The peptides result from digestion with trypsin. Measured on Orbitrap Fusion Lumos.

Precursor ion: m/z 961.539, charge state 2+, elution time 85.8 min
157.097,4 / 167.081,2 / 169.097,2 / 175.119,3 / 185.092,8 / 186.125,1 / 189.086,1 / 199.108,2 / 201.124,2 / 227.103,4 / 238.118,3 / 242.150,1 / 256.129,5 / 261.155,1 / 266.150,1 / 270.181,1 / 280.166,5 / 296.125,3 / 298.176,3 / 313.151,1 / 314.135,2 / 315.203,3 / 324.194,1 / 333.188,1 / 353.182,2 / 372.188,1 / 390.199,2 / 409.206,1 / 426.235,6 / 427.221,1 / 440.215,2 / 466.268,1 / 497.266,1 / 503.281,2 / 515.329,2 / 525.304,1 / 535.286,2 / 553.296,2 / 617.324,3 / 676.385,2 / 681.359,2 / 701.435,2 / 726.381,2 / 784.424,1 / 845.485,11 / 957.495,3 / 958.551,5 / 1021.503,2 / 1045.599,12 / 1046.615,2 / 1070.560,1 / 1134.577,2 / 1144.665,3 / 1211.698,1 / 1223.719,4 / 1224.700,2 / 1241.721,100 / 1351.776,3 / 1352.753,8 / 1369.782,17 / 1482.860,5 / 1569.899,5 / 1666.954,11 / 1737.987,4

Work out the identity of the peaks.
y1: 175.12
y5: 515.33
y7: 701.44
y9: 845.49
y11: 1045.60
y12: 1144.67
y13: 1241.72
y14: 1369.78
y15: 1482.86
y16: 1569.90
y17: 1666.95
y18: 1737.99
b2: 185.09
b3: 256.13
b4: 353.18
b5: 440.22
b6: 553.30
b7: 681.36
y13-H2O: 1223.72
y13-NH3: 1224.70
y14-H2O: 1351.78
y14-NH3: 1352.75
y14-H2O^2: 676.39
b2-H2O: 167.08
b3-H2O: 238.12
b6-H2O: 535.29
a2: 157.10
a6: 525.30
internal PA: 169.10
internal SL: 201.12
internal LQ: 242.15
internal PAP: 266.15
internal GVI: 270.18
internal PSL-H2O: 280.17
internal PSL: 298.18
internal PSLQ: 426.24
internal PAPSL: 466.27

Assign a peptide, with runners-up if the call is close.
SPAPSLQPVSIGSSVGVIAR, probability 99%

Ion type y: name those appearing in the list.
y1, y5, y7, y9, y11, y12, y13, y14, y15, y16, y17 and y18.

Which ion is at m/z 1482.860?
mz=1482.860; ion=y15; description=the last 15 residues (LQPVSIGSSVGVIAR), charge 1+

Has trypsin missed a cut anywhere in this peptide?
Missed sites: 0.

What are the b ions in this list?
b2, b3, b4, b5, b6 and b7.